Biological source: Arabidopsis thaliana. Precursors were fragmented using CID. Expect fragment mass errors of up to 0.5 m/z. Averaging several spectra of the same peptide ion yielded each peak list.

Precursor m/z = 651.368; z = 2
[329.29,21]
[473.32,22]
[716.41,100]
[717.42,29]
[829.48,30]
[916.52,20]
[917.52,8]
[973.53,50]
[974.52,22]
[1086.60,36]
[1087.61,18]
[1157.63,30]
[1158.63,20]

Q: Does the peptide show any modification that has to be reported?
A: Modified: yes (an iTRAQ 4-plex tag on the N-terminus).

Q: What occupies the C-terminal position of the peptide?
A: R (arginine).

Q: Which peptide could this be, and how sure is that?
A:
- [+144.1021]-ALGSIGAGTTPGR [firm, 99%]

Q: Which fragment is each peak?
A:
* 716.41 = y8
* 829.48 = y9
* 916.52 = y10
* 973.53 = y11
* 1086.60 = y12
* 473.32 = b4
* 329.29 = b2 or y3
* 717.42 = y8 M+1
* 917.52 = y10 M+1
* 974.52 = y11 M+1
* 1087.61 = y12 M+1

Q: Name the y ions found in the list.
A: y8, y9, y10, y11 and y12.